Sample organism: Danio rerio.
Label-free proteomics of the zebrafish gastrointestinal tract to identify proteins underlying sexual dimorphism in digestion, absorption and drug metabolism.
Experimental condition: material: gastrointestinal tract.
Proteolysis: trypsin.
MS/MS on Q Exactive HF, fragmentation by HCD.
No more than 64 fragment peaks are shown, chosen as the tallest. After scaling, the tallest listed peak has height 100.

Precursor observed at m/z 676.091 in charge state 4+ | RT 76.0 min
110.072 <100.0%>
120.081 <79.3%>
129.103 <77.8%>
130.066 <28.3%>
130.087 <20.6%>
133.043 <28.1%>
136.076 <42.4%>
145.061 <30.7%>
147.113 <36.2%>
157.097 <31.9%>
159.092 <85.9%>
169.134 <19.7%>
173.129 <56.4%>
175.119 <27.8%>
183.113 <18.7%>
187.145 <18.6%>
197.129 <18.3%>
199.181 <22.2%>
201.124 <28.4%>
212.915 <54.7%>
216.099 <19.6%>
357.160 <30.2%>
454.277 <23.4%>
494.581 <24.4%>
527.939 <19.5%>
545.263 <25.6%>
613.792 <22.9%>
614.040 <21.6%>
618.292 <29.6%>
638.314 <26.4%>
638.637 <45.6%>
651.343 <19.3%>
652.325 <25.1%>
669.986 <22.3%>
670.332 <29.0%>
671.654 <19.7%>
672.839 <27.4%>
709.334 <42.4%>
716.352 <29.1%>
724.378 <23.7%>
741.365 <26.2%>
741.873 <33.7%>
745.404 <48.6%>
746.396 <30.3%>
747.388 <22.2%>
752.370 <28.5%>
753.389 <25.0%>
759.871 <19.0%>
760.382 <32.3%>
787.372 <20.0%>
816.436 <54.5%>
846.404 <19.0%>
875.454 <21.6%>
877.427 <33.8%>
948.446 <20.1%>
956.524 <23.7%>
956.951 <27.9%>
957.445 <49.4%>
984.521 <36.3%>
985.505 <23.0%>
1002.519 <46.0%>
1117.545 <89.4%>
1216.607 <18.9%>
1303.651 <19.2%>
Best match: VGSIFHTIEQASGASVDWAYQHGIK - secure
PTMs: none; Theoretical neutral mass: 2700.3296 Da; Explained intensity: 51%; Backbone bonds with an ion: 12 of 24; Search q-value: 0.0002; Organism: Danio rerio; Residues whose order the peaks leave open: V1-G2, S3-E9, Q10-A11, G13-A14, Y20-Q21, H22-I24
Fragment assignments:
110.072 <100.0%> immonium H
120.081 <79.3%> immonium F
129.103 <77.8%> a2
130.066 <28.3%> ?
130.087 <20.6%> y1-NH3
133.043 <28.1%> ?
136.076 <42.4%> immonium Y
145.061 <30.7%> internal-GS
147.113 <36.2%> y1
157.097 <31.9%> b2
159.092 <85.9%> immonium W
169.134 <19.7%> ?
173.129 <56.4%> internal-SI-CO
175.119 <27.8%> ?
183.113 <18.7%> internal-SI-H2O
187.145 <18.6%> ?
197.129 <18.3%> ?
199.181 <22.2%> ?
201.124 <28.4%> internal-SI
212.915 <54.7%> ?
216.099 <19.6%> internal-ASG
357.160 <30.2%> ?
454.277 <23.4%> y4
494.581 <24.4%> ?
527.939 <19.5%> ?
545.263 <25.6%> ?
613.792 <22.9%> ?
614.040 <21.6%> ?
618.292 <29.6%> ?
638.314 <26.4%> ?
638.637 <45.6%> ?
651.343 <19.3%> ?
652.325 <25.1%> y11 2+
669.986 <22.3%> ?
670.332 <29.0%> ?
671.654 <19.7%> ?
672.839 <27.4%> ?
709.334 <42.4%> ?
716.352 <29.1%> y13 2+
724.378 <23.7%> b7-H2O
741.365 <26.2%> ?
741.873 <33.7%> ?
745.404 <48.6%> y6
746.396 <30.3%> ?
747.388 <22.2%> ?
752.370 <28.5%> ?
753.389 <25.0%> ?
759.871 <19.0%> y14 2+
760.382 <32.3%> ?
787.372 <20.0%> ?
816.436 <54.5%> y7
846.404 <19.0%> ?
875.454 <21.6%> ?
877.427 <33.8%> ?
948.446 <20.1%> ?
956.524 <23.7%> a9
956.951 <27.9%> ?
957.445 <49.4%> ?
984.521 <36.3%> b9
985.505 <23.0%> ?
1002.519 <46.0%> y8
1117.545 <89.4%> y9
1216.607 <18.9%> y10
1303.651 <19.2%> y11